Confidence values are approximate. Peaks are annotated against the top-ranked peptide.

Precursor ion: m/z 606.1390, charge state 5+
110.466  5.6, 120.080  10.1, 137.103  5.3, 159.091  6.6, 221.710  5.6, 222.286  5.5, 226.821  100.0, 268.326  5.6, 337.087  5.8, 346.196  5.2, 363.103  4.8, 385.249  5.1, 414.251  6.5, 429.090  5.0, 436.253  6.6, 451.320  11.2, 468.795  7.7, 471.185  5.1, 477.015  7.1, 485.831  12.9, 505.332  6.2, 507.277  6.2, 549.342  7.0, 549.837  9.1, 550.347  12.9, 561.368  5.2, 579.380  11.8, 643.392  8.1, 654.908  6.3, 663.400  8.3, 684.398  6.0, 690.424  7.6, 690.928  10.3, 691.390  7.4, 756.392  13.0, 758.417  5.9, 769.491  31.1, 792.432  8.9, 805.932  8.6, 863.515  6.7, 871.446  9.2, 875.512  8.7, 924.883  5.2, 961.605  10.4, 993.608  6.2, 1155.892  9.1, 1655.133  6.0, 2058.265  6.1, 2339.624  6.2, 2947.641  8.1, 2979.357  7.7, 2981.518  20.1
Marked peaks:
b10++: 756.392
y4++: 550.347
y3++: 485.831
y1: 451.320
b12++: 871.446
b11++: 805.932
y5++: 643.392
b1: 436.253
Imm-W: 159.091
First choice: (tmtpro)-MYNIADRLETVMWESK(tmtpro)K(tmtpro)
Conf.: fairly confident
Elemental formula: C117[13C]21H223N27[15N]6O37S2
Calculated mass: 3025.6551 Da
Precursor neutral mass: 3025.659 Da

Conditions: The proteins had been digested by trypsin. MS/MS acquired on Orbitrap Fusion Lumos.